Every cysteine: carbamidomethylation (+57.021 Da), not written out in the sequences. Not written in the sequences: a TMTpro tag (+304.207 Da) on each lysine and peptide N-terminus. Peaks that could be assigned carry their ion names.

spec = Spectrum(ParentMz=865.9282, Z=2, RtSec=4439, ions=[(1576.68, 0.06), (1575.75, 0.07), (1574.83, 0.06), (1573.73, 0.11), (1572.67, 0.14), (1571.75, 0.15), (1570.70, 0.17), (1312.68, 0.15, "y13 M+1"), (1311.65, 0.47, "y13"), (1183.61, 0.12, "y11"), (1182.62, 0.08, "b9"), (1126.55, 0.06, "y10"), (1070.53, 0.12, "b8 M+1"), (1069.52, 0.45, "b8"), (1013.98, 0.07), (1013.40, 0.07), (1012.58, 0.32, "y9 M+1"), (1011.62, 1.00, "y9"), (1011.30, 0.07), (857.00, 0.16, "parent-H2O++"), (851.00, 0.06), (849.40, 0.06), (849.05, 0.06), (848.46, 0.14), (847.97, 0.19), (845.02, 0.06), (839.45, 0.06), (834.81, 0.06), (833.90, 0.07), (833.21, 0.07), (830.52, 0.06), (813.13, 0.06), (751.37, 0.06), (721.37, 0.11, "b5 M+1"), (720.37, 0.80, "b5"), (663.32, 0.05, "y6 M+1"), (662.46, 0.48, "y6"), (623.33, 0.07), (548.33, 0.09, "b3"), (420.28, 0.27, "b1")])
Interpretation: DGAGN(+0.98)SFDLSSLSR
How sure: 90%
Modifications: deamidation on N5
Elemental formula: C66[13C]7H116N18[15N]2O28
Matched intensity: 70%
Bonds covered: 6 of 13
From protein: Cation-independent mannose-6-phosphate receptor (IGF2R, P11717)
Measured neutral mass: 1729.842 Da
Residues the ladder does not order: G2-A3, S6-D8, S10-R14

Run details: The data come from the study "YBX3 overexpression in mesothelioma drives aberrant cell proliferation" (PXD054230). Origin (species): Homo sapiens. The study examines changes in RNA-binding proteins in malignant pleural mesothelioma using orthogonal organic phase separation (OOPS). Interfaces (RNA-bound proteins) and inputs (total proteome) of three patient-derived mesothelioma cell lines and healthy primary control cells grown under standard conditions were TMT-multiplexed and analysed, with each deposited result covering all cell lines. Sample conditions: material: cultured cells; extract: OOPS interface (RNA-bound proteins); mixed conditions: mesothelioma patient-derived cell lines 7T, 8T, 13T and healthy primary control cells. Protein cleavage by trypsin. Recorded with CID fragmentation (instrument: Orbitrap Fusion Lumos). The fragment scans are low resolution (about ±0.5 m/z).